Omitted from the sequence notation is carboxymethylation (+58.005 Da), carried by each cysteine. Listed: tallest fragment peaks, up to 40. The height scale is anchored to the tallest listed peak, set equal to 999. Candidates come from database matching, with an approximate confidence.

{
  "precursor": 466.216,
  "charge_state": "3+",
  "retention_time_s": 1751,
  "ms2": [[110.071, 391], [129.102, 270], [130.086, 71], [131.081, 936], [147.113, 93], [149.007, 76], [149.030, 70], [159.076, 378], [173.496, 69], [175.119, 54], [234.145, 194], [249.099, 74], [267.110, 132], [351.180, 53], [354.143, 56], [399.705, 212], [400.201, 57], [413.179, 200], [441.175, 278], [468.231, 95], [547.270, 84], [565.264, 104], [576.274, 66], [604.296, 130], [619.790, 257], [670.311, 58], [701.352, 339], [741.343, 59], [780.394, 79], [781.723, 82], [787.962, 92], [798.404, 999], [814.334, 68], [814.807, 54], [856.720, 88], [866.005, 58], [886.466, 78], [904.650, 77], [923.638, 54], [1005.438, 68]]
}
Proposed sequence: SASSEHPPGPSESK
Posterior probability: 99%
Mods: none; Chemical formula: C57H89N17O24; Monoisotopic mass: 1395.6266 Da; Share of listed intensity explained: 80%; Backbone bonds with an ion: 9 of 13; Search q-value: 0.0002; Protein: Pleckstrin homology domain-containing family A member 1 (PLEKHA1, Q9HB21); Protein positions: 297-310; Residues the ladder does not order: S1-A2, S4-E5, P10-E12
Peak labels: imm(H) = 110.071 | y1-H2O = 129.102 | y1-NH3 = 130.086 | a2 = 131.081 | y1 = 147.113 | b2 = 159.076 | y2 = 234.145 | EH-H2O internal = 249.099 | EH internal = 267.110 | y7++ = 351.180 | SEH internal = 354.143 | y8++ = 399.705 | SSEH internal = 441.175 | y9++ = 468.231 | y5 = 547.270 | PPGPSE internal = 565.264 | y11++ = 576.274 | y6 = 604.296 | y12++ = 619.790 | y7 = 701.352 | y8-H2O = 780.394 | y8 = 798.404

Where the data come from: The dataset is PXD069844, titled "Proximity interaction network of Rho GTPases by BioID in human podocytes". The sample analysed here came from Homo sapiens. Protease used: trypsin. These spectra were measured on Orbitrap Fusion.